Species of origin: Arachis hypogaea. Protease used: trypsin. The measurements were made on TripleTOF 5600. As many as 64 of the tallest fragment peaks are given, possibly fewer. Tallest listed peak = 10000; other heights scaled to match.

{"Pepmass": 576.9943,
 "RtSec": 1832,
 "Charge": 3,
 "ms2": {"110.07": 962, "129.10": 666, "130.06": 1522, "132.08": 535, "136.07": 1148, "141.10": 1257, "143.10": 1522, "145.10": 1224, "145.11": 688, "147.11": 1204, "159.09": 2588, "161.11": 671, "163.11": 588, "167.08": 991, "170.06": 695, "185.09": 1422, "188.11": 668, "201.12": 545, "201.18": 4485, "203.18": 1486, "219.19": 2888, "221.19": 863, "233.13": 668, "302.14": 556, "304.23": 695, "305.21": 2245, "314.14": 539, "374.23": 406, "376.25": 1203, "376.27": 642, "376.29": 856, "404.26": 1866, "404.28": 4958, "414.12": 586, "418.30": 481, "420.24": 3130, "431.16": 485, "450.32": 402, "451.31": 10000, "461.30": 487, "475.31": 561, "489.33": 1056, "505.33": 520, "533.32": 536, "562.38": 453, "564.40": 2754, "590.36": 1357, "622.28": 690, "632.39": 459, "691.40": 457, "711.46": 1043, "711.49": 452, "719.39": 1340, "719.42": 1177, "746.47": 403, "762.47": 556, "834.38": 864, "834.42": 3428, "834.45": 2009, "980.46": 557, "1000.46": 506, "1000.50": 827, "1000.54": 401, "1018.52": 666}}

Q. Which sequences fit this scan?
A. (itraq8)-VWEDPSFIK(itraq8)
Confidence: almost certain
Alternative assignments: none close

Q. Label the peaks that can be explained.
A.
159.09 → immonium W
305.21 → tag ion
376.29 → a1
404.28 → b1
451.31 → y1
562.38 → a2
564.40 → y2
590.36 → b2
691.40 → a3
711.46 → y3
719.39 → b3
834.42 → b4
1000.50 → b6-H2O
1018.52 → b6

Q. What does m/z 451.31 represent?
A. You are looking at y1 at m/z 451.31, which corresponds to the last residue (K), charge 1+.

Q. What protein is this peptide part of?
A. beta-galactosidase (Ahy_B08g090863, A0A444Y0S2), residues 24 to 32 (shared; other genes: 1).